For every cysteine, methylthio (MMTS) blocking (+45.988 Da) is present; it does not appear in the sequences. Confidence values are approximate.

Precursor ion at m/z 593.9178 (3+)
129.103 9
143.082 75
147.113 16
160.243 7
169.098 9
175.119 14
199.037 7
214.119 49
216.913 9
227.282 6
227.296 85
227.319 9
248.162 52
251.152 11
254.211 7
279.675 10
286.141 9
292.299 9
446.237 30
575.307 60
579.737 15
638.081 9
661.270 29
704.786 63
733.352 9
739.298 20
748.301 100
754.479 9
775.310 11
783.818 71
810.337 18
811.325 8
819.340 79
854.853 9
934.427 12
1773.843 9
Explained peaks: y1 (175.119); y4 (446.237); y7 (733.352); y9 (934.427); y11²⁺ (579.737); y12²⁺ (661.270); y13²⁺ (704.786); y14²⁺ (748.301); y15²⁺ (783.818); y16²⁺ (819.340); y17²⁺ (854.853); b2 (143.082); b3 (214.119); y14-H2O²⁺ (739.298); y15-NH3²⁺ (775.310); y16-H2O²⁺ (810.337)
Ranking: {"AAAASSYSDNSGTESSPR with a sodium ion in place of a proton (+21.982 Da) (unlocalised)": "90%"}
Observed mass: 1778.732 Da

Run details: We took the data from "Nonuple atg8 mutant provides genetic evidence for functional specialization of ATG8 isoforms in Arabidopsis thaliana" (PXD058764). The sample originates from Arabidopsis thaliana. Sample conditions: strain: Col-0; material: seedlings, 7-day-old; extract: streptavidin pull-down of biotinylated proteins, on-bead trypsin digest. The digest was prepared with trypsin. Which instrument and fragmentation? Orbitrap Exploris 480 and HCD.